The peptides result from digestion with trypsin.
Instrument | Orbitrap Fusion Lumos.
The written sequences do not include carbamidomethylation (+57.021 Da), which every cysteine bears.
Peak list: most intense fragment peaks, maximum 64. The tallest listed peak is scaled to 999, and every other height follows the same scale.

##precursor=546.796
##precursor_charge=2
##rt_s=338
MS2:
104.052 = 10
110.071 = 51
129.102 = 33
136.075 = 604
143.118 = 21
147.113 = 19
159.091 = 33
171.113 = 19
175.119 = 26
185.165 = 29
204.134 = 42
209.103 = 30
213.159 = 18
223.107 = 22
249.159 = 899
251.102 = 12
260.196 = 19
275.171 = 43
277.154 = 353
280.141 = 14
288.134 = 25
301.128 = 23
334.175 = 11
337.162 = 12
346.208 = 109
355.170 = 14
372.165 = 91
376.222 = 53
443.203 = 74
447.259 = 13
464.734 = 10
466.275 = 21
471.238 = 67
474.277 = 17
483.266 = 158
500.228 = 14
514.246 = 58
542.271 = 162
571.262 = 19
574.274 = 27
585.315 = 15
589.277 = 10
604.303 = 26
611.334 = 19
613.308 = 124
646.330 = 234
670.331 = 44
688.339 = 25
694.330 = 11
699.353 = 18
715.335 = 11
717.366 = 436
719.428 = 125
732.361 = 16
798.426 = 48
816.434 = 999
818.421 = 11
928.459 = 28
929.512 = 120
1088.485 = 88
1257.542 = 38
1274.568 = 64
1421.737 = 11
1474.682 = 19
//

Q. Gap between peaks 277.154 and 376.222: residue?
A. The match is valine (V): gap 99.068, residue mass 99.068.

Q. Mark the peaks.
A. 147.113: y1; 204.134: y2; 275.171: y3; 346.208: y4; 483.266: y5; 646.330: y6; 717.366: y7; 816.434: y8; 929.512: y9; 277.154: b2; 376.222: b3; 447.259: b4; 818.421: b7; 129.102: y1-H2O; 928.459: b9-H2O; 464.734: b9-H2O(2+); 249.159: a2; 143.118: int(VA-CO); 171.113: int(VA); 185.165: int(IV-CO); 209.103: int(HA); 213.159: int(IV); 280.141: int(HAA); 301.128: int(YH); 334.175: int(VAY); 337.162: int(HAAG); 372.165: int(AYH); 443.203: int(AYHA); 110.071: Imm-H; 136.075: Imm-Y

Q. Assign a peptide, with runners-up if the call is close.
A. YIVAYHAAGK 99%

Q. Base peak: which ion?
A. The annotation at m/z 816.434 is y8, which stands for the last 8 residues (VAYHAAGK), charge 1+.

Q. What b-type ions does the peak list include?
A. b2, b3, b4 and b7.